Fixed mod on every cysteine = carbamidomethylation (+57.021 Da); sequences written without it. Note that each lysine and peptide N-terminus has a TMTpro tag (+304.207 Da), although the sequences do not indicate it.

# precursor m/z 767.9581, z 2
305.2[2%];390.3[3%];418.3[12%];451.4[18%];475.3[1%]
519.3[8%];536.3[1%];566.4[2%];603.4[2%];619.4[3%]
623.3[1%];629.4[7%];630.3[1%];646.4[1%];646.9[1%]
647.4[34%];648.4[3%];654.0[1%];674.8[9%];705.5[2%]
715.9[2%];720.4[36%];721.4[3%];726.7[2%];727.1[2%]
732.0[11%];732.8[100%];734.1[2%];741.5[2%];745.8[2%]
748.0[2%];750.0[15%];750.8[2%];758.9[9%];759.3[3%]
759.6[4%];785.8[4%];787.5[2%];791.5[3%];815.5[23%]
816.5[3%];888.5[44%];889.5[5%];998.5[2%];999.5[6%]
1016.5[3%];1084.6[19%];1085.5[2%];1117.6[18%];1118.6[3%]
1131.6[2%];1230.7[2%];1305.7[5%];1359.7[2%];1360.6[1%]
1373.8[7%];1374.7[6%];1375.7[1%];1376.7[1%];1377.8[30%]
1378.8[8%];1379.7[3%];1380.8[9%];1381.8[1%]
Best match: LTQPAPGDK
ID confidence: 99%
Modified residues: only the fixed ones; Mass error: +0.3 ppm; Explained intensity: 52%; Cleavages seen: 8 of 8; From protein: Ferritin-like domain-containing protein (KY5_6707c, A0A291QJV9); Taxon: Streptomyces formicae; Order not fixed by the main ion series: none
Fragment assignments:
305.2[2%] [?];390.3[3%] [a1+];418.3[12%] [b1+];451.4[18%] [y1+];475.3[1%] [?]
519.3[8%] [b2+];536.3[1%] [?];566.4[2%] [y2+];603.4[2%] [?];619.4[3%] [a3+]
623.3[1%] [y3+];629.4[7%] [b3-H2O+];630.3[1%] [?];646.4[1%] [?];646.9[1%] [?]
647.4[34%] [b3+];648.4[3%] [b3+ isotope];654.0[1%] [?];674.8[9%] [?];705.5[2%] [?]
715.9[2%] [?];720.4[36%] [y4+];721.4[3%] [y4+ isotope];726.7[2%] [?];727.1[2%] [?]
732.0[11%] [?];732.8[100%] [?];734.1[2%] [?];741.5[2%] [?];745.8[2%] [?]
748.0[2%] [?];750.0[15%] [?];750.8[2%] [?];758.9[9%] [prec-H2O++];759.3[3%] [?]
759.6[4%] [?];785.8[4%] [?];787.5[2%] [a5+];791.5[3%] [y5+];815.5[23%] [b5+]
816.5[3%] [b5+ isotope];888.5[44%] [y6+];889.5[5%] [y6+ isotope];998.5[2%] [y7-H2O+];999.5[6%] [y7-NH3+]
1016.5[3%] [y7+];1084.6[19%] [b8+];1085.5[2%] [b8+ isotope];1117.6[18%] [y8+];1118.6[3%] [y8+ isotope]
1131.6[2%] [?];1230.7[2%] [?];1305.7[5%] [?];1359.7[2%] [?];1360.6[1%] [?]
1373.8[7%] [?];1374.7[6%] [?];1375.7[1%] [?];1376.7[1%] [?];1377.8[30%] [?]
1378.8[8%] [?];1379.7[3%] [?];1380.8[9%] [?];1381.8[1%] [?]

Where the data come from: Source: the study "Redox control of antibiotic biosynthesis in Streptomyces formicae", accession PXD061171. This sample is of Streptomyces formicae origin. The sample: material: whole-cell biomass; medium: SFM agar; time: 5 days growth. Protein digestion was performed with trypsin. The instrument in this experiment was Orbitrap Eclipse; ions were fragmented by CID. MS2 resolution: low (0.5 m/z tolerance).